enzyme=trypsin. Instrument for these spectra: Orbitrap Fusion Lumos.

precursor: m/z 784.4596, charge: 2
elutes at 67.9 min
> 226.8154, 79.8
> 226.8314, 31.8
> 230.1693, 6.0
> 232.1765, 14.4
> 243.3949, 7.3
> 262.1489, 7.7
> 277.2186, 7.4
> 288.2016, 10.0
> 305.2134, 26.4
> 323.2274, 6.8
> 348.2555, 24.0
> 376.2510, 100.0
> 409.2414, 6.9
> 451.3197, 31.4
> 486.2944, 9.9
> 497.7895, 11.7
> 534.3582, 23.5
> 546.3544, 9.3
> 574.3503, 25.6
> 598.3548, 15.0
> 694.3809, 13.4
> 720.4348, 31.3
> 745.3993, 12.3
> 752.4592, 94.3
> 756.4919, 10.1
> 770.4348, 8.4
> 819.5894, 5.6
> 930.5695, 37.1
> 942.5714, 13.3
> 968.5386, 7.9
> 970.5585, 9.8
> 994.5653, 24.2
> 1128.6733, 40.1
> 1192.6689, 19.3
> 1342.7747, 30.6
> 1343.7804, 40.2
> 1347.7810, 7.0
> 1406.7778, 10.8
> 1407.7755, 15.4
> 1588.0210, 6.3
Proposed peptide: [+304.2071]-APTPLWM[+15.9949]K[+304.2071] (fairly confident)
Modifications: a TMTpro tag on the N-terminus, oxidation on M7 and a TMTpro tag on K8
Molecular formula: C61[13C]14H120N12[15N]4O17S
Monoisotopic mass: 1566.9089 Da
Error: -2.7 ppm
Share of listed intensity explained: 61%
Cleavages seen: 4 of 7
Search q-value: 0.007
Observed mass: 1566.905 Da
Ions assigned: cleaved tag at 305.21, a1 at 348.26, b1 at 376.25, PTPL internal at 409.24, y1 at 451.32, y5^2 at 497.79, y2-CH4SO at 534.36, a3 at 546.35, b3 at 574.35, y2 at 598.35, y3-CH4SO at 720.43, precursor-CH4SO^2 at 752.46, y5-CH4SO at 930.57, a6 at 942.57, b6 at 970.56, y5 at 994.57, y7-CH4SO at 1128.67, y7 at 1192.67